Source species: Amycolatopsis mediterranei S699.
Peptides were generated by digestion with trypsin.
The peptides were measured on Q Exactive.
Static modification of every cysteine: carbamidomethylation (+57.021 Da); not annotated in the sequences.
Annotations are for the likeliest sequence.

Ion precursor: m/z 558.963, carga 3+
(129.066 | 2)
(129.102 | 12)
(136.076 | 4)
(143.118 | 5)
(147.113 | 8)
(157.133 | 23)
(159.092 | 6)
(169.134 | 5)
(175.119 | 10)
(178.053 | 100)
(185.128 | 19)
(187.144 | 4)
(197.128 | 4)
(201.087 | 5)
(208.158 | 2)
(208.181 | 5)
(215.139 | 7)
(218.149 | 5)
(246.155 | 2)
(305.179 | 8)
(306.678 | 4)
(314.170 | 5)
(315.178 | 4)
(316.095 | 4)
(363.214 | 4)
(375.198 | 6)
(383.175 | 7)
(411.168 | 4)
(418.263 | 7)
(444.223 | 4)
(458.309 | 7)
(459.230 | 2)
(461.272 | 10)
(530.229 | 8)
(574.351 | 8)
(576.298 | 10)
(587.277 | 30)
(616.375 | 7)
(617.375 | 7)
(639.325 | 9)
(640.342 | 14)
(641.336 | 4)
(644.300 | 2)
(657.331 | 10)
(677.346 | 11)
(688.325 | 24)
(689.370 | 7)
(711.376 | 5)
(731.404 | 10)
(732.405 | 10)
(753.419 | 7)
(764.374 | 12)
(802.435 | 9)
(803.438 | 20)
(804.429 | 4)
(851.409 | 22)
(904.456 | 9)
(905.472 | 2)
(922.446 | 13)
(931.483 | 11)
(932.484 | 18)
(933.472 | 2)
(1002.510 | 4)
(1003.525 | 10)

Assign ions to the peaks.
851.409: y9 | 640.342: b5 | 922.446: y10 | 764.374: y8 | 129.102: y1-H2O | 677.346: y7 | 576.298: y6 | 461.272: y5 | 305.179: y3 | 147.113: y1 | 753.419: b6 | 159.092: imm. W | 444.223: b3 | 315.178: b2

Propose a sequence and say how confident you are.
#1 WKEPVLASSTDGVGTK, 99%